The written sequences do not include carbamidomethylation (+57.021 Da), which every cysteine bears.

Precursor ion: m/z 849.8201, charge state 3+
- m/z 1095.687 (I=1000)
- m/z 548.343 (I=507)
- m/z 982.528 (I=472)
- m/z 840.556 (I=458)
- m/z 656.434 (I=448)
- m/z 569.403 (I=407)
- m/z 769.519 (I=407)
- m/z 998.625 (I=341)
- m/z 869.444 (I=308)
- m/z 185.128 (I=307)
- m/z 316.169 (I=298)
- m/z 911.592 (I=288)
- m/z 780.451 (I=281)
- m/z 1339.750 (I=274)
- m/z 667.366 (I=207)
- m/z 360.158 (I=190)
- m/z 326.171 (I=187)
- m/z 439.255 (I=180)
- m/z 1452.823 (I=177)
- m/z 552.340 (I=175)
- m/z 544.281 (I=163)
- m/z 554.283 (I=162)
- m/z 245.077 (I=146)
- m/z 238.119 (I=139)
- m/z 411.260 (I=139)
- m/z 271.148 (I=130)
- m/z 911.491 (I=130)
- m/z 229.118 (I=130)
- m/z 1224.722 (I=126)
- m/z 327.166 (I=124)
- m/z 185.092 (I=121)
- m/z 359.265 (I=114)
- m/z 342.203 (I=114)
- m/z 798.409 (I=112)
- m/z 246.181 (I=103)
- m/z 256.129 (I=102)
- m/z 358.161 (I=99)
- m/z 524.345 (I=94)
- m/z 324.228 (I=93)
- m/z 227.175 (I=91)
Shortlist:
#1 ALMLDPDLLLLDEPSAALSPILVK	99%
Modifications: none | Chemical formula: C117H199N25O35S | Theoretical neutral mass: 2546.4281 Da | Precursor error: +4.1 ppm | Share of listed intensity explained: 88% | Bond coverage: 17 of 23 | Taxon: Synechocystis sp. | Neutral mass: 2546.438 Da | Order not shown by the fragments: A1-L2, L4-D5, P6-L8, P20-I21, V23-K24
Marked peaks: 185.092 internal PS; 185.128 b2; 227.175 internal LL; 229.118 internal LD; 238.119 internal PSA-H2O; 245.077 internal DE; 246.181 y2; 256.129 internal PSA; 316.169 b3; 324.228 internal PIL; 326.171 internal LDP; 327.166 internal PSAA; 342.203 internal DLL; 358.161 internal LDE; 359.265 y3; 360.158 internal MLD; 411.260 internal LSPI; 439.255 internal PDLL; 544.281 b5; 548.343 y11++; 552.340 internal PDLLL; 569.403 y5; 656.434 y6; 769.519 y7; 840.556 y8; 869.444 b8; 911.592 y9; 982.528 b9; 998.625 y10; 1095.687 y11; 1224.722 y12; 1339.750 y13; 1452.823 y14

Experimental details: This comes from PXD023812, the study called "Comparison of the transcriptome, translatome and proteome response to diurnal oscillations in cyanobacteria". The sample analysed here came from Synechocystis sp. PCC 6803 substr. GT-I. Conditions of this sample: strain: PCC 6803 substrain GT-I; material: cells; medium: BG-11; setting: turbidostat photobioreactor, artificial day-night light regime, 7% CO2. The digesting enzyme was trypsin. Acquisition: HCD on Q Exactive HF.